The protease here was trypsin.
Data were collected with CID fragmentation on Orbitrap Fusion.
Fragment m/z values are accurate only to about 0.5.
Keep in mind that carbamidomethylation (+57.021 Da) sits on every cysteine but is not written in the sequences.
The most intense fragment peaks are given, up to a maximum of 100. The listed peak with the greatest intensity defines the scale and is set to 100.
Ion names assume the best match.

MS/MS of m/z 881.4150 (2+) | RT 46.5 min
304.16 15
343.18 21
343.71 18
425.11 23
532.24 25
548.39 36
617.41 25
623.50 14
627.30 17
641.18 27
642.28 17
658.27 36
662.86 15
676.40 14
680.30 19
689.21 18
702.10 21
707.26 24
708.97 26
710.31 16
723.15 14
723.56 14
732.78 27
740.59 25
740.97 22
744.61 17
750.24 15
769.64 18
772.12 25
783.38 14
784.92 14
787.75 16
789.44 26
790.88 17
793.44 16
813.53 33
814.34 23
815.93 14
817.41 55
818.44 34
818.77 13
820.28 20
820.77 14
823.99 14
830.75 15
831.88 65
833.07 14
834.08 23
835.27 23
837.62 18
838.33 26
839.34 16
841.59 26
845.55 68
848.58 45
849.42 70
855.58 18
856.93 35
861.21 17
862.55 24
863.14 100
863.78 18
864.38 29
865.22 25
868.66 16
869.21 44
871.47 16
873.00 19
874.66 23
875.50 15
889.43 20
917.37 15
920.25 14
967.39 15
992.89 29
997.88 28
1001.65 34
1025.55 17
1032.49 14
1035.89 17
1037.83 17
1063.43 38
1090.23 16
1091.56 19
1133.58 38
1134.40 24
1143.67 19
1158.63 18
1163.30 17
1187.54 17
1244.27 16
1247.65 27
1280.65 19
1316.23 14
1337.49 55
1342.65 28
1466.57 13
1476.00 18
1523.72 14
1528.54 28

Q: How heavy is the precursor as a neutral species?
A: In daltons, 1760.815, from (m/z − 1.00728) × 2.

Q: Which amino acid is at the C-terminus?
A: The residue is lysine (K).

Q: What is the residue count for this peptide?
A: Peptide length = 16 residues.

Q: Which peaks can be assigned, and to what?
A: 548.39 [y5], 676.40 [y6], 917.37 [y8], 1133.58 [y10], 1280.65 [y11], 1337.49 [y12], 1466.57 [y13], 783.38 [y14++], 831.88 [y15++], 425.11 [b4], 845.55 [b8], 1342.65 [b12], 1528.54 [b14], 1134.40 [y10 isotope]

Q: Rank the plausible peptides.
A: VPVEGM[+15.9949]DTLQQQADSK
Probability correct: 0.99

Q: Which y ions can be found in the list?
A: y5, y6, y8, y10, y11, y12, y13, y14 and y15.